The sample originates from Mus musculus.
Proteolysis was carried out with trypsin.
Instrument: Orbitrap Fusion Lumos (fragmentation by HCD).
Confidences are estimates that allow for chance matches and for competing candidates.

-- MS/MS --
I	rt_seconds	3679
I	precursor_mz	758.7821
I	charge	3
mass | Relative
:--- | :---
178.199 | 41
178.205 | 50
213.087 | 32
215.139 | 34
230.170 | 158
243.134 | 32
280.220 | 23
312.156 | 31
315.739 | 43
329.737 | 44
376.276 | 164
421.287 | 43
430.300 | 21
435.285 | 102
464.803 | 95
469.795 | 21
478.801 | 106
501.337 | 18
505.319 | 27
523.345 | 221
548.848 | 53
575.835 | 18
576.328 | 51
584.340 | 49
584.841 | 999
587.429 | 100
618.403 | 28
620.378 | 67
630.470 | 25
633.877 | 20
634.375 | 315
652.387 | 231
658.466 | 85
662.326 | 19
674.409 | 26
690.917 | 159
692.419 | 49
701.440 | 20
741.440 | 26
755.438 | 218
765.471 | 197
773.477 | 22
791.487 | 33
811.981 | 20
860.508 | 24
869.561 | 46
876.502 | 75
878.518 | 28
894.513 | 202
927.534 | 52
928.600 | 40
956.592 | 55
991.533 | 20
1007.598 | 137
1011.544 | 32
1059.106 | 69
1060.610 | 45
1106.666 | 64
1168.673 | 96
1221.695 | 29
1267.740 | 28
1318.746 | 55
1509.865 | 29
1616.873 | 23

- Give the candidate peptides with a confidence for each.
  1. [TMT6plex]-K[TMT6plex]APNSPDVLEIEFK[TMT6plex] [confident]

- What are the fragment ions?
  376.276 = y1 | 523.345 = y2 | 652.387 = y3 | 765.471 = y4 | 894.513 = y5 | 1007.598 = y6 | 1106.666 = y7 | 1221.695 = y8 | 1318.746 = y9 | 1616.873 = y12 | 587.429 = b1 | 658.466 = b2 | 329.737 = b2++ | 869.561 = b4 | 435.285 = b4++ | 956.592 = b5 | 478.801 = b5++ | 1168.673 = b7 | 584.841 = b7++ | 1267.740 = b8 | 634.375 = b8++ | 690.917 = b9++ | 1509.865 = b10 | 755.438 = b10++ | 811.981 = b11++ | 876.502 = b12++ | 469.795 = b5-H2O++ | 575.835 = b7-H2O++ | 576.328 = b7-NH3++ | 630.470 = a2 | 928.600 = a5 | 213.087 = int. PD | 215.139 = int. LE-CO | 243.134 = int. LE | 312.156 = int. PDV | 230.170 = cleaved tag

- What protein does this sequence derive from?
  Argininosuccinate synthase (Ass1, P16460), residues 215 to 228.

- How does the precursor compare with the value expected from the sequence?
  The error is +0.2 ppm relative to the theoretical m/z of 758.7819.

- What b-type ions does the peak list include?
  b1, b2, b4, b5, b7, b8, b9, b10, b11 and b12.